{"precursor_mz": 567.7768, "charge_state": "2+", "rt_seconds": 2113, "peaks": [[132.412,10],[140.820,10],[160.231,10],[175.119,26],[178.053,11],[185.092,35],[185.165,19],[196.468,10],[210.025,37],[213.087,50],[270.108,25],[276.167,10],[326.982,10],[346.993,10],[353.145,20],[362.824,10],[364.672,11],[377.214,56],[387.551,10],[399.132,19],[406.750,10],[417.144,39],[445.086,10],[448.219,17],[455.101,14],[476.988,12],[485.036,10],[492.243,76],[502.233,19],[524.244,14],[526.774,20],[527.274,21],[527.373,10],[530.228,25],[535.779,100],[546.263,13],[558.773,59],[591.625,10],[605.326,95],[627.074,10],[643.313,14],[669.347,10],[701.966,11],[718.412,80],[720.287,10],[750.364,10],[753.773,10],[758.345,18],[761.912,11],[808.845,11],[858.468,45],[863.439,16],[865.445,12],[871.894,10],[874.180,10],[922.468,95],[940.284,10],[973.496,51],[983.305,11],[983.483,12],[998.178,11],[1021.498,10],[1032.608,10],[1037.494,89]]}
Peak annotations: 175.119 y1, 185.092 a2, 213.087 b2, 270.108 b3, 276.167 y2, 353.145 b4-CH4SO, 377.214 y3, 399.132 b4-H2O, 417.144 b4, 492.243 y4, 502.233 a5, 530.228 b5, 535.779 p-CH4SO^2, 558.773 p-H2O^2, 605.326 y5, 643.313 b6, 718.412 y6, 758.345 b7, 858.468 y8-CH4SO, 865.445 y7, 922.468 y8, 973.496 y9-CH4SO, 1037.494 y9
Candidate: PN[Deamidated]GM[Oxidation]LIDTTR, probability 99%
Modifications: deamidation on N2 and oxidation on M4
Formula: C46H79N13O18S
Error: +0.3 ppm
Matched intensity: 68%

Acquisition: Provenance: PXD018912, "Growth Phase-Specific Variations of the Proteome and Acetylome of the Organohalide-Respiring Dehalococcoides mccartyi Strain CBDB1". The sample comes from Dehalococcoides mccartyi CBDB1. Sample details: strain: CBDB1; material: cells; medium: carbonate-buffered synthetic medium with acetate, hydrogen and 1,2,3-trichlorobenzene. Digestion of the proteins employed trypsin.